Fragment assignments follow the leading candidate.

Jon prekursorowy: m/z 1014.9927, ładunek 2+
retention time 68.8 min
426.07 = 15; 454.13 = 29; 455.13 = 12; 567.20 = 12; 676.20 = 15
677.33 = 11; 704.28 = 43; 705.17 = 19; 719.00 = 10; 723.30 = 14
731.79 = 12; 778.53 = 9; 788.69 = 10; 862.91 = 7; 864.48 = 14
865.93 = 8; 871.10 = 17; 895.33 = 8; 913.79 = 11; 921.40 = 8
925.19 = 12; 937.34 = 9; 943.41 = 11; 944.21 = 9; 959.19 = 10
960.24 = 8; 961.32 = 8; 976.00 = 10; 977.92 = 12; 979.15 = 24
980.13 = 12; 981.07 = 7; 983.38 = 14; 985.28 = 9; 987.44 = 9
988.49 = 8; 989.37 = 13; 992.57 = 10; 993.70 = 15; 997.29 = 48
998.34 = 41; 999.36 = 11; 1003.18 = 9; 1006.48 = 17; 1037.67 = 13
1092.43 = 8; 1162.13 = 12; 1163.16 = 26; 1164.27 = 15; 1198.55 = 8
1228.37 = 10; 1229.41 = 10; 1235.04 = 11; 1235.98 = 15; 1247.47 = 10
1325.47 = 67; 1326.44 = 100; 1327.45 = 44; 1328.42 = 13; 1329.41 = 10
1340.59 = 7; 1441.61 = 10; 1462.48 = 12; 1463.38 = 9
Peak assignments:
937.34,y_8
1228.37,y_10 +YQ
1325.47,y_11 +P
1462.48,y_12 +H
731.79,y_12²⁺
454.13,b_4
567.20,b_5 +L
704.28,b_6 +H
1092.43,b_9 +PYQ
1326.44,b_11 +AY
426.07,a_4
676.20,a_6
455.13,b_4 13C
705.17,b_6 13C
1327.45,b_11 13C
1463.38,y_12 13C
Likeliest peptide: [Gln->pyro-Glu]-QGWVLHPYQAYNNWAAK (0.99)
Chemical formula: C97H129N25O24 | Theoretical neutral mass: 2027.9642 Da | Share of listed intensity explained: 40% | Order taken from the database: Q1-V4, Y8-Q9, A10-Y11, N12-K17

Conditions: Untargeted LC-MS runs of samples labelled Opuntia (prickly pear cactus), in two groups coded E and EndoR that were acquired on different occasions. Digestion enzyme: trypsin. Note that fragmentation was by CID. Fragment tolerance: 0.5 m/z.